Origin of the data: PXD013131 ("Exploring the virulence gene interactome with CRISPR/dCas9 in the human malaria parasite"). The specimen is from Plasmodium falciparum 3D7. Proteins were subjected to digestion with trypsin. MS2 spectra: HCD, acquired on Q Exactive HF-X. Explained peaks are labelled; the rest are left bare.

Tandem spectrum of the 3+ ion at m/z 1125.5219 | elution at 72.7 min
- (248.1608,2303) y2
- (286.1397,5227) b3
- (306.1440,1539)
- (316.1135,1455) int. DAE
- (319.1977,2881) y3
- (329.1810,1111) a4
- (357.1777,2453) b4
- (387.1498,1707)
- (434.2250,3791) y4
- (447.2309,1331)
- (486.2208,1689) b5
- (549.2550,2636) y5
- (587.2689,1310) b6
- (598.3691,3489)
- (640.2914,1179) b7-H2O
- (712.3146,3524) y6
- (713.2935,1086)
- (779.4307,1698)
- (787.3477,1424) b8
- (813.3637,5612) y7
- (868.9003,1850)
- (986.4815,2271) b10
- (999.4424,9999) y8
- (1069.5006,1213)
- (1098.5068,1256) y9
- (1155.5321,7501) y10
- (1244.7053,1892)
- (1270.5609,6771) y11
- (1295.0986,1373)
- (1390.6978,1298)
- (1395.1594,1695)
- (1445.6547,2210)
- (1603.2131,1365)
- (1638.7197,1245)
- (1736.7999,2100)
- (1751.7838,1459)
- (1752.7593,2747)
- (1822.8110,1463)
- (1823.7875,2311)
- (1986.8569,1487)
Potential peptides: {"AVDAETAEKAFKQYAND[Dehydrated]NGVDGVWTYDDATK": "moderate, 75%"}